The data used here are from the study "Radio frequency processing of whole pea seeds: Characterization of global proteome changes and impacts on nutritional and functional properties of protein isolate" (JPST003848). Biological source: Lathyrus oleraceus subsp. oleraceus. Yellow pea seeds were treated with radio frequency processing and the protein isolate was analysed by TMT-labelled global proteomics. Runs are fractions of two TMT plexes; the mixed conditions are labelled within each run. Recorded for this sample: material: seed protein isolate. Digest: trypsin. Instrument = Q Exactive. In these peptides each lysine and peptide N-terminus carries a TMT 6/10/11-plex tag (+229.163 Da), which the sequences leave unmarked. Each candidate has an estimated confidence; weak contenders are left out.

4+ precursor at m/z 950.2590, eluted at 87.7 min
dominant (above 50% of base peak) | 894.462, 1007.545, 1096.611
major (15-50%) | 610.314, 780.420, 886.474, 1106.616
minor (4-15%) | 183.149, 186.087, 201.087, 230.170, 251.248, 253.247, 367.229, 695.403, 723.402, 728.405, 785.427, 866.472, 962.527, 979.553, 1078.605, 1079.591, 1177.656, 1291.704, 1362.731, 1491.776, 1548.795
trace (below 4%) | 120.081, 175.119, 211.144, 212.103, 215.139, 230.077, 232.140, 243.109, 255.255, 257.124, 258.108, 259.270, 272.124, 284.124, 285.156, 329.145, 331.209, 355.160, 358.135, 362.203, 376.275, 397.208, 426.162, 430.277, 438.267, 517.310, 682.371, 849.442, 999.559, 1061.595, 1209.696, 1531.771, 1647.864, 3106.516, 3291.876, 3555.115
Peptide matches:
- HAGDLGNIVANAEGVAEATIVDNQIPLTGPNSVVGR, 0.99
Chemical formula: C160[13C]4H270N47[15N]O55
Calculated monoisotopic mass: 3796.9911 Da
Error: +4.2 ppm
Share of listed intensity explained: 92%
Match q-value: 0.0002
Observed mass: 3797.007 Da
Peak annotations: 894.462 -> b7, 1096.611 -> y11, 1007.545 -> b8, 610.314 -> b4, 1106.616 -> b9, 780.420 -> b6, 886.474 -> y9, 979.553 -> a8, 1177.656 -> b10, 1362.731 -> b12, 785.427 -> y8, 866.472 -> a7, 1548.795 -> b14, 1291.704 -> b11, 183.149 -> int IP-CO, 728.405 -> y7, 723.402 -> b5, 230.170 -> intact tag, 201.087 -> int AE, 367.229 -> b1, 1079.591 -> y11-NH3, 1491.776 -> b13, 1078.605 -> y11-H2O, 186.087 -> int AN, 695.403 -> a5, 175.119 -> y1, 211.144 -> int IP, 232.140 -> y2, 1531.771 -> b14-NH3, 1209.696 -> y12, 331.209 -> y3, 438.267 -> b2, 243.109 -> int NQ, 272.124 -> int AEA, 362.203 -> b5 2+, 517.310 -> y5, 215.139 -> int TI, 257.124 -> int ANA, 999.559 -> y10, 1647.864 -> b15, 258.108 -> int AEG, 230.077 -> int DN, 212.103 -> int PN, 358.135 -> int DNQ, 285.156 -> int LGN, 329.145 -> int VDN, 430.277 -> y4